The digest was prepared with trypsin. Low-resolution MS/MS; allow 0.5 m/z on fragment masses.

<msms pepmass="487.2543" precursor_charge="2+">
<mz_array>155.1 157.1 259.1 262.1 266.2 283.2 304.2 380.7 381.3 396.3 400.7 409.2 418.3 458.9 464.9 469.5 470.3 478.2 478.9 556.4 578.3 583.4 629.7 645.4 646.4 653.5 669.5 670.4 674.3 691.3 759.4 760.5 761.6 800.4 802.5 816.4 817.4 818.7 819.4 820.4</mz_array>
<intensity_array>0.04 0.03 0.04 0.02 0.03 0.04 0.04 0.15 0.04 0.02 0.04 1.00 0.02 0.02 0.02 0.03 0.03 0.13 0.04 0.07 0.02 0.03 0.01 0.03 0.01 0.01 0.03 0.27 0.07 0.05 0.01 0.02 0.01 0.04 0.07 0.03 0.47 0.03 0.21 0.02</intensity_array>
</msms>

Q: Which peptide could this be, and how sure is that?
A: GVFNC[+57.0215]IQK[+8.0142]
Conf.: 0.99

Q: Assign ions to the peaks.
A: y6 2+ (409.2), y6 (817.4), y5 (670.4), b7 (819.4), parent-H2O 2+ (478.2), y4 (556.4), b6-NH3 (674.3), b7-NH3 (802.5), b6 (691.3), y1 (155.1), y2 (283.2), y6-NH3 (800.4), b3 (304.2), b2 (157.1), y2-NH3 (266.2), b4 (418.3), b5 (578.3), y3 (396.3), b7 iso1 (820.4)

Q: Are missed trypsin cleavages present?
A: None were missed.